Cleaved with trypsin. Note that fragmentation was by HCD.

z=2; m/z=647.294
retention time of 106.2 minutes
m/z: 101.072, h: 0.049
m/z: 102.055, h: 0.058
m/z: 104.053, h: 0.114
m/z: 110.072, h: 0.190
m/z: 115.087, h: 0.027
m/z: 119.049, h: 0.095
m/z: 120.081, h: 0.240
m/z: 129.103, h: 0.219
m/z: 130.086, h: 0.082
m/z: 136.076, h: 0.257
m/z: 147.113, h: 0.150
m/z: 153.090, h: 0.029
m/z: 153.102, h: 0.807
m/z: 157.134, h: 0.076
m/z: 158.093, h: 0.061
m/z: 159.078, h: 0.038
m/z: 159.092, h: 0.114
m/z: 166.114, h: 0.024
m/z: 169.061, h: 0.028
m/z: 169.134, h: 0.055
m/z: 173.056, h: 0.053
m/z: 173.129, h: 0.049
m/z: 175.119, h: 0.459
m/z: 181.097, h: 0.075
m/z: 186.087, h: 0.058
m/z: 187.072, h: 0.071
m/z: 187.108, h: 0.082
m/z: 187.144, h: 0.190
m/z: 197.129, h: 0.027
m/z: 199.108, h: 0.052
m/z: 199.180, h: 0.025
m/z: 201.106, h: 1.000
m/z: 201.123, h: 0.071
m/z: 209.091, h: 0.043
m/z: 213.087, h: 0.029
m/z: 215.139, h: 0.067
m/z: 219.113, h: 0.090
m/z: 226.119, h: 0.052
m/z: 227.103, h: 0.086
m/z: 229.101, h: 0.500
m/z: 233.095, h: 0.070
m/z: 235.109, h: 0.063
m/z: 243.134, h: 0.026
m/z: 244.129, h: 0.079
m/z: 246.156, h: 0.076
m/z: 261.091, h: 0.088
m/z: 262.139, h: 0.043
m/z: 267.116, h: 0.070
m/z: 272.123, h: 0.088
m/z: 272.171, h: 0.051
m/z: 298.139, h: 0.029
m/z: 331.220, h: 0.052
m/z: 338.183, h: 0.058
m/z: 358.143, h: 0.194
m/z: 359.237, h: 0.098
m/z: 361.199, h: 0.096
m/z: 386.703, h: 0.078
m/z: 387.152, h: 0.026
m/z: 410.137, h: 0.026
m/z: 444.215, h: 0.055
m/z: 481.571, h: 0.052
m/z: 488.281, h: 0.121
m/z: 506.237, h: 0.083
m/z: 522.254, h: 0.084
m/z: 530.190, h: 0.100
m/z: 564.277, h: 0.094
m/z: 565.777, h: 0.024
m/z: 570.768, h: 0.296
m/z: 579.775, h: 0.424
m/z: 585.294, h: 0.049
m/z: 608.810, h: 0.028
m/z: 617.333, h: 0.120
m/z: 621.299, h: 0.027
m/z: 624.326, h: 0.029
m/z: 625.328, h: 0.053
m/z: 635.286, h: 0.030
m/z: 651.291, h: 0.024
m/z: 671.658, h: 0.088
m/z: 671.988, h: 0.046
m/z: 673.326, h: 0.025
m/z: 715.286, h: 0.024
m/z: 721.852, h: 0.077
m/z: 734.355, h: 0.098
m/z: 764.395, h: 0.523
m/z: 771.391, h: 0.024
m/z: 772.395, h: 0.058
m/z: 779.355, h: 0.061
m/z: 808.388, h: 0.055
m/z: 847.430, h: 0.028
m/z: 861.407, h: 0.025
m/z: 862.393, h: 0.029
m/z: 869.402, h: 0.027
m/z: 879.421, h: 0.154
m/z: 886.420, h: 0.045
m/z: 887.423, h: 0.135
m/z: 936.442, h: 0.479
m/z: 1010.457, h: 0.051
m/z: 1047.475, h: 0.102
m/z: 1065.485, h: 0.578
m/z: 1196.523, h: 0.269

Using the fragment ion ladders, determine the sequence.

The 2+ precursor at m/z 647.294 corresponds to a neutral mass of 1292.573 Da.

y series, read from the C-terminus, starting from water plus a proton (19.018):
y1 175.119: +156.101 = R
y2 246.156: +71.037 = A
y3 359.237: +113.081 = L/I
y4 488.281: +129.044 = E
y6 764.395: +276.114 = perhaps E + F (order unknown)
y7 879.421: +115.026 = a gap consistent with D
y8 936.442: +57.021 = G
y9 1065.485: +129.043 = E
y10 1196.523: +131.038 = M
Beyond the last y ion, up to the whole peptide (MH+): 97.06 = P

Stepping through the b ions from the N-terminus, beginning from a proton (1.007):
b2 229.101: +228.094 = perhaps D + L/I, or E + V, or M + P, or N + N (order unknown)
b3 358.143: +129.042 = E
b5 530.190: +172.047 = perhaps D + G (order unknown)

Putting the steps together: PMEG<gap 115.026><gap 276.114>ELAR. This is not a full sequence. Any L could be I.

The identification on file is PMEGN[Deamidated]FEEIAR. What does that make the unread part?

115.026 = N[Deamidated] (calculated 115.027)
276.114 = FE (calculated 276.111)
Whole peptide: calculated 1292.571 Da, measured 1292.573.

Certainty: 99%
Explained peaks: 102.055: imm. E | 104.053: imm. M | 120.081: imm. F | 158.093: y1-NH3+ | 159.078: int EG-CO | 169.061: int EG-H2O | 173.056: int GN[Deamidated] | 175.119: y1+ | 187.072: int EG | 201.106: a2+ | 215.139: int EI-CO | 229.101: b2+ | 233.095: int ME-CO | 243.134: int EI | 246.156: y2+ | 261.091: int ME | 358.143: b3+ | 359.237: y3+ | 488.281: y4+ | 530.190: b5+ | 764.395: y6+ | 861.407: y7-H2O+ | 862.393: y7-NH3+ | 879.421: y7+ | 936.442: y8+ | 1047.475: y9-H2O+ | 1065.485: y9+ | 1196.523: y10+